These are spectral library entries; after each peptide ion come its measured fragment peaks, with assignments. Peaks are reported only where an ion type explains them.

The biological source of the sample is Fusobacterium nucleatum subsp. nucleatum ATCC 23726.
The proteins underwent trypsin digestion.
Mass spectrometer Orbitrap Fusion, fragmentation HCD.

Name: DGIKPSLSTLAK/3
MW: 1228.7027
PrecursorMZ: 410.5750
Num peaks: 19
129.102 999 y1-H2O
130.086 251 y1-NH3
145.061 73 a2
147.113 372 y1
200.140 82 y2-H2O
201.124 63 y2-NH3
218.150 360 y2
280.166 52 internal-PSL-H2O
284.161 175 internal-LST-H2O
286.140 70 b3
298.176 39 internal-PSL
302.171 42 internal-LST
313.188 68 internal-KPS
331.234 138 y3
432.282 90 y4
519.314 170 y5
580.310 74 b6-H2O
598.321 66 b6
816.484 47 y8
Estimated confidence: 0.99

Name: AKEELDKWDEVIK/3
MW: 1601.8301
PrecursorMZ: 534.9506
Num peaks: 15
147.113 999 y1
159.092 559 Imm-W
183.113 224 b2-NH3
200.140 434 b2
260.198 683 y2
329.183 223 b3
359.267 187 y3
488.310 260 y4
603.337 533 y5
686.338 180 b6
693.354 292 y11-H2O++
702.360 279 y11++
789.417 885 y6
917.513 185 y7
1032.539 248 y8
Estimated confidence: 0.99

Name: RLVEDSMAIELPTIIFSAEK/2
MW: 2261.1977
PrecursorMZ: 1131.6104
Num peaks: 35
171.113 91 internal-PT-CO
181.097 154 internal-PT-H2O
185.129 104 internal-AI
199.108 130 internal-PT
211.144 87 internal-LP
215.139 123 internal-TI
243.134 106 internal-IE
258.145 270 y2-H2O
276.156 141 y2
294.182 210 internal-LPT-H2O
312.193 187 internal-LPT
347.193 164 y3
425.277 98 internal-LPTI
434.226 349 y4
498.305 81 b4
572.788 321 b10++
581.294 335 y5
613.332 481 b5
629.330 146 b11++
694.379 242 y6
831.405 108 b7
902.442 370 b8
987.537 143 a9
1005.563 217 y9
1015.526 277 b9
1116.570 127 a10
1144.569 999 b10
1229.655 201 a11
1257.653 981 b11
1437.745 148 b13-H2O
1455.753 159 b13
1540.841 171 a14
1568.835 171 b14
1653.924 109 a15
1681.921 129 b15
Estimated confidence: 0.99

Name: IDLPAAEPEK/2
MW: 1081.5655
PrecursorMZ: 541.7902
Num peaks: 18
129.102 154 y1-H2O
130.086 73 y1-NH3
147.113 196 y1
201.124 300 a2
229.119 587 b2
240.135 178 internal-PAA
276.156 70 y2
355.199 70 y3-H2O
369.178 316 internal-PAAE
371.193 419 y7++
373.209 999 y3
484.241 132 y4-H2O
502.252 65 y4
573.289 185 y5
644.327 290 y6
741.379 792 y7
854.463 87 y8
969.490 89 y9
Estimated confidence: 0.99